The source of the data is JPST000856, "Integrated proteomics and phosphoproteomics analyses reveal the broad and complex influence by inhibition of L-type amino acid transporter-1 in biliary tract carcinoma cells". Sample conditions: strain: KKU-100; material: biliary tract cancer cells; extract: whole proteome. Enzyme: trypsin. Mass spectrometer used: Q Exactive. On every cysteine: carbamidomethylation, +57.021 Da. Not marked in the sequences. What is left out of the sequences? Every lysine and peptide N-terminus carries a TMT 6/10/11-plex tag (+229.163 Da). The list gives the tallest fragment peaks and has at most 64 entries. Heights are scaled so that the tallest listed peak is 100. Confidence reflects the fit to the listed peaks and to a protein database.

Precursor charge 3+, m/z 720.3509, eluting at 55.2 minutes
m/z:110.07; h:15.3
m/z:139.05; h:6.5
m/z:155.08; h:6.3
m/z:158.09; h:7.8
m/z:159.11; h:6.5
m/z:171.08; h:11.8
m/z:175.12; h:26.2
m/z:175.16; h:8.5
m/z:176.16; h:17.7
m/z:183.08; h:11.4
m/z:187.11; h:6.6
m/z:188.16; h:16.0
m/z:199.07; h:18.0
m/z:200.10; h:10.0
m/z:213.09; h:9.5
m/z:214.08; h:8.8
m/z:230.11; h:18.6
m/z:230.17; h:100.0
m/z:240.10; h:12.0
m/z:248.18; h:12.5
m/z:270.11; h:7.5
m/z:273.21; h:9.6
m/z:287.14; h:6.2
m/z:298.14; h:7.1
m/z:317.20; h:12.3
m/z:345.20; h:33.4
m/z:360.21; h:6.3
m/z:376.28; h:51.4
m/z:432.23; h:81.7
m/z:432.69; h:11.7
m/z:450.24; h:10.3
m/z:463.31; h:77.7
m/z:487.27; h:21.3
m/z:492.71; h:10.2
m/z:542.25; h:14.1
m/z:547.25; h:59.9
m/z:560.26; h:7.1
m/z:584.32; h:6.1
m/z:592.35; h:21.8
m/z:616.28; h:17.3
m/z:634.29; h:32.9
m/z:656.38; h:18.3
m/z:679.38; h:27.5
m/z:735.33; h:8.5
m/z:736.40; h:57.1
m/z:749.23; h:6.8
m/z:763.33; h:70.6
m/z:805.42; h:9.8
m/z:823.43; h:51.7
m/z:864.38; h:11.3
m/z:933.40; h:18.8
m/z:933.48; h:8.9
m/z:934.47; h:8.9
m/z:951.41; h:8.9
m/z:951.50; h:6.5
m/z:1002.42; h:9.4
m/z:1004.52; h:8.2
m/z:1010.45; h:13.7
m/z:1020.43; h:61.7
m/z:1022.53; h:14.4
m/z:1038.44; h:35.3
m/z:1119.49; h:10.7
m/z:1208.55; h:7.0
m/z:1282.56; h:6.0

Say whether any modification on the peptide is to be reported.
Yes. Reportable: deamidation on N2.

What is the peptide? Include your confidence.
SN(+0.98)DSETSSVAQSGSESK, 99%

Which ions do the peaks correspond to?
m/z 159.11: int(SV-28)
m/z 187.11: int(SV)
m/z 200.10: int(AQ)
m/z 230.17: tag ion
m/z 287.14: int(AQS)
m/z 317.20: b1
m/z 376.28: y1
m/z 432.23: b2
m/z 463.31: y2
m/z 547.25: b3
m/z 592.35: y3
m/z 616.28: b4-18
m/z 634.29: b4
m/z 679.38: y4
m/z 735.33: a5
m/z 736.40: y5
m/z 763.33: b5
m/z 805.42: y6-18
m/z 823.43: y6
m/z 864.38: b6
m/z 933.40: b7-18
m/z 933.48: y7-18
m/z 934.47: y7-17
m/z 951.41: b7
m/z 951.50: y7
m/z 1004.52: y8-18
m/z 1010.45: a8
m/z 1020.43: b8-18
m/z 1022.53: y8
m/z 1038.44: b8
m/z 1119.49: b9-18
m/z 1208.55: b10

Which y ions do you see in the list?
y1, y2, y3, y4, y5, y6, y7 and y8.

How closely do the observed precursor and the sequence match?
By calculation the m/z is 720.3499, which means an error of +1.4 ppm.